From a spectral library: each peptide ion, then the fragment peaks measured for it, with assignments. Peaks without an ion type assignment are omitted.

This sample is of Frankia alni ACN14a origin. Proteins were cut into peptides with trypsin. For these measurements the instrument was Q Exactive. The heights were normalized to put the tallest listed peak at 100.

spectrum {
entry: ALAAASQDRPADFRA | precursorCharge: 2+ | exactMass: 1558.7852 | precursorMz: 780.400
m/z (Th)  Relative intensity  ion
157.133  6  a2
169.096  1  PA internal
185.129  6  b2
246.156  1  y2
256.165  8  b3
304.178  1  FR internal
327.202  4  b4
376.201  2  y3-17
393.224  100  y3
398.241  2  b5
416.724  16  y7^2+
440.225  6  DRPA internal
676.345  6  y6
728.357  2  b8
735.875  5  b14^2+
736.374  6  y14-17^2+
744.881  27  y14^2+
771.888  6  precursor-17^2+
815.410  2  y7-17
832.445  6  y7
856.467  1  a9
884.455  5  b9
930.447  1  y8-17
1145.532  4  y10-17
1149.568  1  b12-18
1167.576  80  b12
1216.581  5  y11-17
1287.612  3  y12-17
}
Conf.: very strong

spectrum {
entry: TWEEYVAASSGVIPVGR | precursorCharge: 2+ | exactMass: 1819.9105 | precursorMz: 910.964
m/z (Th)  Relative intensity  ion
136.076  7  imm(Y)
159.092  12  imm(W)
175.119  11  y1
197.128  5  PV internal
232.140  12  y2
241.082  4  EE-18 internal
259.092  11  EE internal
260.139  27  a2
270.126  4  b2-18
288.135  37  b2
293.112  3  EY internal
316.129  8  WE internal
399.166  3  b3-18
404.145  4  EEY-18 internal
410.250  4  y4-18
411.236  10  y4-17
417.175  15  b3
422.156  12  EEY internal
428.262  98  y4
445.170  8  WEE internal
528.206  5  b4-18
541.345  21  y5
546.219  16  b4
640.419  5  y6
681.286  4  a5
691.272  8  b5-18
697.436  24  y7
709.281  7  b5
758.389  3  y15-18^2+
784.469  26  y8
790.337  6  b6-18
861.377  5  b7-18
871.500  53  y9
932.412  4  b8-18
942.537  57  y10
995.569  3  y11-18
1013.575  100  y11
1112.643  44  y12
1275.709  21  y13
1404.751  13  y14
1533.796  14  y15
}
Conf.: very strong

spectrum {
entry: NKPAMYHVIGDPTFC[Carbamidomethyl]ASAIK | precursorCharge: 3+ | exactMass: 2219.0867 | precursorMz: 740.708
m/z (Th)  Relative intensity  ion
225.135  17  b2-18
226.119  79  b2-17
243.146  24  b2
300.136  15  PAM internal
418.268  13  y4
421.702  41  b7^2+
471.236  16  b8^2+
600.259  52  PAMYH internal
649.340  15  y6
699.326  63  PAMYHV internal
705.339  21  b6
796.413  15  y7
842.397  13  b7
989.486  43  y18^2+
989.984  57  y18^2+ isotope
994.503  100  y9
1166.550  60  y11
1279.639  61  y12
1378.701  26  y13
}
Conf.: strong

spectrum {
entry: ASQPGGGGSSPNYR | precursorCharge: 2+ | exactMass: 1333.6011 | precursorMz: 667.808
m/z (Th)  Relative intensity  ion
101.071  62  imm(Q)
127.087  2  PG-28 internal
131.082  2  a2
141.066  10  b2-18
155.081  9  PG internal
158.092  4  y1-17
159.077  3  b2
175.119  5  y1
198.087  4  SQ-18 internal
212.103  4  PN internal
216.098  4  SQ internal
269.125  18  b3-18
287.135  2  b3
515.736  5  y11-18^2+
524.744  83  y11^2+
549.277  15  y4
579.768  19  y12-18^2+
636.311  9  y5
723.339  7  y6
780.364  8  y7
837.386  12  y8
894.409  19  y9
951.428  34  y10
1031.456  3  y11-17
1048.480  100  y11
}
Conf.: very strong

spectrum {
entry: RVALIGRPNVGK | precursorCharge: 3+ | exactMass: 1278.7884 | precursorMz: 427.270
m/z (Th)  Relative intensity  ion
112.087  9  imm(R-17)
129.102  83  y1-18
130.086  48  y1-17
147.113  44  y1
157.133  11  AL-28 internal
171.113  6  VA internal
185.128  6  AL internal
186.123  16  y2-18
187.107  9  y2-17
204.134  30  y2
212.102  7  PN internal
311.173  6  PNV internal
327.216  15  b3
383.755  17  b7^2+
412.306  8  a4
421.593  8  precursor-17^3+
440.298  41  b4
480.791  10  b9-17^2+
489.304  100  b9^2+
514.298  8  y5
538.842  16  b10^2+
558.835  8  b11-17^2+
567.349  82  b11^2+
710.398  9  y7-17
727.422  17  y7
749.483  6  b7-17
}
Conf.: very strong